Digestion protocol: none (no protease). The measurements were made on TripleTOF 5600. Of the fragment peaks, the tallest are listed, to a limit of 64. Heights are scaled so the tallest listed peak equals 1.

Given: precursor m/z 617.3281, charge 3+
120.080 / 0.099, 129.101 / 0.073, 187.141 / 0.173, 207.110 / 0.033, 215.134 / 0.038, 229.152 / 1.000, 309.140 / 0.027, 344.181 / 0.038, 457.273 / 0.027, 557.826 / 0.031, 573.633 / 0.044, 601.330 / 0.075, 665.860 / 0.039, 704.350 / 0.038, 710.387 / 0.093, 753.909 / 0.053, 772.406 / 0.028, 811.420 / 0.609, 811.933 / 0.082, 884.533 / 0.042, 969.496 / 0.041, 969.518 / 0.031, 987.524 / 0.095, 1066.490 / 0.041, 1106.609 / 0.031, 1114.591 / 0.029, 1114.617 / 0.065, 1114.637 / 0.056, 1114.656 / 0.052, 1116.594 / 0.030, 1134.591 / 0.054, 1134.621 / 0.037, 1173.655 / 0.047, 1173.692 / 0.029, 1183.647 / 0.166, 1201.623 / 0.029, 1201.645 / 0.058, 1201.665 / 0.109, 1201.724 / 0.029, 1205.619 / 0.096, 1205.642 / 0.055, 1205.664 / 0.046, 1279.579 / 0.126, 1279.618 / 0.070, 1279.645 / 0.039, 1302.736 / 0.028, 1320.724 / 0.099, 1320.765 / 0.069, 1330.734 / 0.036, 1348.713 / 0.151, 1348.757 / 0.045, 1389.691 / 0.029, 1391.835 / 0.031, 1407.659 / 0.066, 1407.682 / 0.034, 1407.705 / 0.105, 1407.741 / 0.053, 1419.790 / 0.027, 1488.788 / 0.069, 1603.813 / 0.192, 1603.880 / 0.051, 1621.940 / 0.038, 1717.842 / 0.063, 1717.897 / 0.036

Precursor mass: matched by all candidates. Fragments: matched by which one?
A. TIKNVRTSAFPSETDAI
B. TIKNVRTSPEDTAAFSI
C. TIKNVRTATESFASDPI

C, i.e. TIKNVRTATESFASDPI.

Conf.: confident
Peak identities: {"y2": 229.152, "y3": 344.181, "b2": 215.134, "b4": 457.273, "b8": 884.533, "b10": 1114.617, "b10++": 557.826, "b11": 1201.645, "b11++": 601.330, "b12": 1348.713, "b13": 1419.790, "b13++": 710.387, "b14++": 753.909, "b15++": 811.420, "b11-H2O": 1183.647, "b12-H2O": 1330.734, "b12-H2O++": 665.860, "b14-H2O": 1488.788, "b15-H2O": 1603.813, "a2": 187.141, "a11": 1173.655, "a12": 1320.724, "F immonium": 120.080, "b15++ iso1": 811.933}